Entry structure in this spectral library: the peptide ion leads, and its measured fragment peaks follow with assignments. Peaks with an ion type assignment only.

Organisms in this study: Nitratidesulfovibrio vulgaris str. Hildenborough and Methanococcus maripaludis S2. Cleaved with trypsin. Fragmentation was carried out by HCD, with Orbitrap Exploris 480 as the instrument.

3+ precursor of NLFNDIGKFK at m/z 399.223
120.081 (100) <immonium F>
129.102 (21) <y1-H2O>
147.113 (10) <y1>
186.124 (14) <internal-GK>
200.140 (75) <a2>
228.135 (12) <b2>
230.077 (11) <internal-ND>
240.153 (9) <y4²⁺>
262.119 (15) <internal-FN>
276.171 (7) <y2-H2O>
294.182 (29) <y2>
296.695 (15) <y5²⁺>
333.193 (8) <internal-GKF>
377.146 (19) <internal-FND>
402.717 (20) <y7-NH3²⁺>
411.230 (42) <y7²⁺>
422.278 (7) <y3>
461.288 (6) <y4-H2O>
476.253 (9) <y8-NH3²⁺>
479.298 (83) <y4>
484.764 (37) <y8²⁺>
592.383 (30) <y5>
707.410 (41) <y6>
804.427 (13) <y7-NH3>
821.453 (31) <y7>
Chance of being right: 99%